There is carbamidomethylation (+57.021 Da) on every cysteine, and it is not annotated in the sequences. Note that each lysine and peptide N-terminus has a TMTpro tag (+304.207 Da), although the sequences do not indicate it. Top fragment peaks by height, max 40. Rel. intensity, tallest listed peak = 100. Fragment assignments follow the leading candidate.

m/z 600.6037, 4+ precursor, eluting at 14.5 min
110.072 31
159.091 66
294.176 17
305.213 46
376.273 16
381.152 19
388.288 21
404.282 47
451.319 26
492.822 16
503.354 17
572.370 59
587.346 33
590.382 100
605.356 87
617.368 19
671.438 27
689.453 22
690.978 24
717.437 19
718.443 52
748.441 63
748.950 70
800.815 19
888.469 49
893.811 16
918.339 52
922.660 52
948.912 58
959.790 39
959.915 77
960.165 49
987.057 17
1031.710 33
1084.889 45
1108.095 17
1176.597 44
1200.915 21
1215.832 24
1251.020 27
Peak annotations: 451.319 -> y1 +K, 605.356 -> y3 +N[Ammonia-loss]G, 718.443 -> y4 +L, 404.282 -> b1 +V, 503.354 -> b2 +V, 590.382 -> b3 +S, 689.453 -> b4 +V, 748.441 -> b11 2+, 587.346 -> y3-H2O, 572.370 -> b3-H2O, 671.438 -> b4-H2O, 381.152 -> HQD internal, 110.072 -> imm. H, 159.091 -> imm. W, 305.213 -> whole tag
Putative peptide: VVSVLTVLHQDWLN[Ammonia-loss]GK (75%)
Precursor neutral mass: 2398.386 Da

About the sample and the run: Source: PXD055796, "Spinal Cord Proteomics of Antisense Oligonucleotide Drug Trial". Species sampled: Homo sapiens. Conditions of this sample: run type: fraction series; material: spinal cord tissue; extract: high-pH reversed-phase peptide fraction; fraction: 54. Digestion was done with trypsin. MS instrument: Orbitrap Astral | fragmentation: HCD.